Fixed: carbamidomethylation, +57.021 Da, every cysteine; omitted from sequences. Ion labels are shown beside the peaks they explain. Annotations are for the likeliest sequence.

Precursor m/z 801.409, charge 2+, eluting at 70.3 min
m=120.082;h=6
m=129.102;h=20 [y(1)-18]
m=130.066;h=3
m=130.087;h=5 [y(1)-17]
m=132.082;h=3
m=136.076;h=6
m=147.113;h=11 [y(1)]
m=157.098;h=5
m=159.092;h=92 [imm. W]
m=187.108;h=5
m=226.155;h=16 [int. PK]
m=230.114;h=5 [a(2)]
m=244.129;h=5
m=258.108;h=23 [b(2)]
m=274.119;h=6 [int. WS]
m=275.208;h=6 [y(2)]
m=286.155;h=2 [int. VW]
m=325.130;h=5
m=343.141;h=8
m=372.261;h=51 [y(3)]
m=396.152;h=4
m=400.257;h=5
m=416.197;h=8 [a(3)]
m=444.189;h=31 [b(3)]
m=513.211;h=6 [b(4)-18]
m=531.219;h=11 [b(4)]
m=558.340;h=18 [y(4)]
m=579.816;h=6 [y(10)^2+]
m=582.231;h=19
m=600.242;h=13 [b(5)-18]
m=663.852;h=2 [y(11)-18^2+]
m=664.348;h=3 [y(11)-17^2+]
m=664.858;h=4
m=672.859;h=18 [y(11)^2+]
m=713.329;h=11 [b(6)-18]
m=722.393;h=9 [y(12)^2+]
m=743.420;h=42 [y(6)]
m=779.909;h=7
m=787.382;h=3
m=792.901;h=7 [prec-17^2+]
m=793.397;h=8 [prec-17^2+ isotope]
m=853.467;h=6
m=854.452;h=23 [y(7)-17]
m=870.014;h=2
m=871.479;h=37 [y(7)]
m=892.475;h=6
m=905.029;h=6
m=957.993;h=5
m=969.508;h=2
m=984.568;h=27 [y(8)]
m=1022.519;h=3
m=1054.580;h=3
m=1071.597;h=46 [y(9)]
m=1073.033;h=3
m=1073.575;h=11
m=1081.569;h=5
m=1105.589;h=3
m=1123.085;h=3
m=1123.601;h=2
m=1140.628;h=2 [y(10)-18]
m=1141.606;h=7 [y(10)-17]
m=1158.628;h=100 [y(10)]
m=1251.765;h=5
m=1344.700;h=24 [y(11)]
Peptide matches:
1. (+43.01)-DVWSSIQGQWPKK (confidence 0.99)
Modified residues: carbamylation on the N-terminus
Monoisotopic mass: 1600.7998 Da
Share of listed intensity explained: 82%
Neutral mass: 1600.803 Da
Order taken from the database: G8-Q9

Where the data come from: The sample derives from Homo sapiens. Experimental condition: strain: U2OS; treatment: untreated; time: 0 h; extract: His10-SUMO-2 conjugate purification (denaturing). Cleaved with trypsin. Fragmentation mode: HCD.